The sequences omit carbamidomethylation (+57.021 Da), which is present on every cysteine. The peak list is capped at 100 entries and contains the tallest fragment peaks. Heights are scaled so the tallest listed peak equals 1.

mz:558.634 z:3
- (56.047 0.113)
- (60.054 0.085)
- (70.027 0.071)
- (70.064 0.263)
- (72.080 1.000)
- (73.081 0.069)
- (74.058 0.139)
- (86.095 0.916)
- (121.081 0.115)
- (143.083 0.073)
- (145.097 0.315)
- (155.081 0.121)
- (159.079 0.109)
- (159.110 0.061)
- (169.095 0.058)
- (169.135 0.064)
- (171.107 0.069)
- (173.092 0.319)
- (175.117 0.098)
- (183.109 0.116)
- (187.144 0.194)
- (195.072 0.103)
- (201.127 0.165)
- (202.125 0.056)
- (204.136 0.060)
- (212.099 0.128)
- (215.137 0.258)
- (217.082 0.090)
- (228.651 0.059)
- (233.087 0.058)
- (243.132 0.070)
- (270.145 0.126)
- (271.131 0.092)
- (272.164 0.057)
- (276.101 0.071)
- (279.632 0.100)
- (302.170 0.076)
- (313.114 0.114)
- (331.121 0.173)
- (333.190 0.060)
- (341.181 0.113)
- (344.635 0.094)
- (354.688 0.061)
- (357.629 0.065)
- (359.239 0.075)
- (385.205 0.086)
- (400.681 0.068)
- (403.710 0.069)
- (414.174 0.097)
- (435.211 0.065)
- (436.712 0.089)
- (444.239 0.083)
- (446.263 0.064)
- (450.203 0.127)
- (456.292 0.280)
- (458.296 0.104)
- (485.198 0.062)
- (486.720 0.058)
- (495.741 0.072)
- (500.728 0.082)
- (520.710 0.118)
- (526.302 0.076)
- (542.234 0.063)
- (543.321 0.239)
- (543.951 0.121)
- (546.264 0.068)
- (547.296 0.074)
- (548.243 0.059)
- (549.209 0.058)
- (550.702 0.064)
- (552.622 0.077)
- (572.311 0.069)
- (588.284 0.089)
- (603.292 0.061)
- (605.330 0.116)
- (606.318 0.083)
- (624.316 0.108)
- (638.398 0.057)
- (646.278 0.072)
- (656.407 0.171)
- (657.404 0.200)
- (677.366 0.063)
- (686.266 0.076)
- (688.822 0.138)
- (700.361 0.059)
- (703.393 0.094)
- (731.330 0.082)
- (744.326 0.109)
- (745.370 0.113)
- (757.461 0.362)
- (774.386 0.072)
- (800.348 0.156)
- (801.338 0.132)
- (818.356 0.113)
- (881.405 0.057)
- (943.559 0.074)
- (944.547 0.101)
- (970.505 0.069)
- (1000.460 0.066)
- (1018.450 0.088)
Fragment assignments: 175.117 (y1 +R), 359.239 (y3 +AL), 456.292 (y4 +P), 228.651 (y4++), 543.321 (y5 +S), 272.164 (y5++), 656.407 (y6 +L), 757.461 (y7 +T), 943.559 (y9 +SV), 173.092 (b2 +TA), 731.330 (b8), 818.356 (b9 +S), 1018.450 (b11 +VT), 526.302 (y5-NH3), 638.398 (y6-H2O), 155.081 (b2-H2O), 212.099 (b3-H2O), 485.198 (b6-H2O), 800.348 (b9-H2O), 1000.460 (b11-H2O), 145.097 (a2), 552.622 (prec-H2O+++), 169.095 (internal-PA), 187.144 (internal-TL-CO), 215.137 (internal-TL), 217.082 (internal-TD), 302.170 (internal-TLS), 331.121 (internal-GGTD), 70.064 (P immonium), 72.080 (V immonium), 86.095 (L/I immonium), 73.081 (V immonium isotope)
Best hit: TAGGTDLDSVTLSPALR, confident
Theoretical neutral mass: 1672.8632 Da
Share of listed intensity explained: 51%
Bonds covered: 9 of 16
Protein: ABC transporter ATP-binding protein (abcA, I3R3B0)
Position in protein: 228-244
Precursor neutral mass: 1672.880 Da
Order taken from the database: T1-A2, G3-D8, A15-L16

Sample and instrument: The origin of the sample is Haloferax mediterranei ATCC 33500. Sample conditions: strain: R-4 (ATCC 33500); material: membrane fraction (detergent micelles); genotype: wild type; treatment: anaerobic with 50 mM nitrate (denitrifying); time: 6 days anaerobic incubation; medium: 20% salt water with 0.5% yeast extract; extract: Triton X-100 solubilised membrane proteins; method: reversed-phase peptide LC, positive ESI QTOF, Auto MS/MS. Digestion of the proteins employed trypsin. The peptide ions were fragmented by CID.